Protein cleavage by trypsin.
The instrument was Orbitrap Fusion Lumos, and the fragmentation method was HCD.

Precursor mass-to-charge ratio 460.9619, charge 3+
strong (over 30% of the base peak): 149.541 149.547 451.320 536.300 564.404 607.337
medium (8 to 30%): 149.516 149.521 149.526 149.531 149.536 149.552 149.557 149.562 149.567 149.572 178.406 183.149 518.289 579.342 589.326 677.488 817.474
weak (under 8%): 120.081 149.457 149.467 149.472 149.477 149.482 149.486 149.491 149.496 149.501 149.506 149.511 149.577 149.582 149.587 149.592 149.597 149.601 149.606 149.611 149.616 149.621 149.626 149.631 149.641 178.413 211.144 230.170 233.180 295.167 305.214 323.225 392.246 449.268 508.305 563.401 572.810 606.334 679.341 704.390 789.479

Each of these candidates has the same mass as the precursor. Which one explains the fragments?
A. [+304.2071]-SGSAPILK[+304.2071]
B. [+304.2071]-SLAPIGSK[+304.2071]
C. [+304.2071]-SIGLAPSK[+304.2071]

A, namely [+304.2071]-SGSAPILK[+304.2071]. Counting the matched b and y ions gives 9 for A, 2 for B and 2 for C.

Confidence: almost certain, 99%
Explained peaks:
- intact tag, 305.214
- b1, 392.246
- b2, 449.268
- y1, 451.320
- a3, 508.305
- b3-H2O, 518.289
- b3, 536.300
- y2, 564.404
- a4, 579.342
- b4-H2O, 589.326
- b4, 607.337
- y3, 677.488
- b5, 704.390
- a6, 789.479
- b6, 817.474